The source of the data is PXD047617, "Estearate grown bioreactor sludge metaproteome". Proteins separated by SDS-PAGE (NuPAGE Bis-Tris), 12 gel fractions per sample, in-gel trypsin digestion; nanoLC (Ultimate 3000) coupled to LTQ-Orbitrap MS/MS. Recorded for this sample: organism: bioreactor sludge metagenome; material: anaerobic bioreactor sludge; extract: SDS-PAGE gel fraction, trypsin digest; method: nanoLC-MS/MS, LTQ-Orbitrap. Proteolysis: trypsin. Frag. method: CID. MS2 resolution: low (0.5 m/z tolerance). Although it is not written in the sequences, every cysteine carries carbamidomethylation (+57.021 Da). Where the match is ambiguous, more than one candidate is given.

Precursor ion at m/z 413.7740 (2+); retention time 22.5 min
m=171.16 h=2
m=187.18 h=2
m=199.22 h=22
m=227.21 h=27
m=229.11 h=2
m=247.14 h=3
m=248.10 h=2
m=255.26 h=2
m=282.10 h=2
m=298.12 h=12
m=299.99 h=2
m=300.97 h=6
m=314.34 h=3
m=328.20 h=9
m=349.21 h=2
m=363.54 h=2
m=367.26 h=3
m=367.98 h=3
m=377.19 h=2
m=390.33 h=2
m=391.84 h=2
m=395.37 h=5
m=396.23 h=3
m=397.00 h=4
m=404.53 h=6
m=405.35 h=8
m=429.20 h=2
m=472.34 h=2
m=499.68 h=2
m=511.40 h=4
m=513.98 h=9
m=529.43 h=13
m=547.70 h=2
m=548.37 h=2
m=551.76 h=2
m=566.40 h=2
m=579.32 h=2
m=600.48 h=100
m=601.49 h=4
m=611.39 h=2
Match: LLAPIATK
Match probability: 0.90
Modified residues: none
Precursor mass error: +1.3 ppm
Intensity explained: 66%
Backbone bonds with an ion: 3 of 7
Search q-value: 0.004
Precursor neutral mass: 825.533 Da
Residues the ladder does not order: I5-K8
Ion assignments:
- y6, 600.48
- b2, 227.21
- a2, 199.22
- y5, 529.43
- b3, 298.12
- b4, 395.37
- y6 13C, 601.49
- y5-H2O, 511.40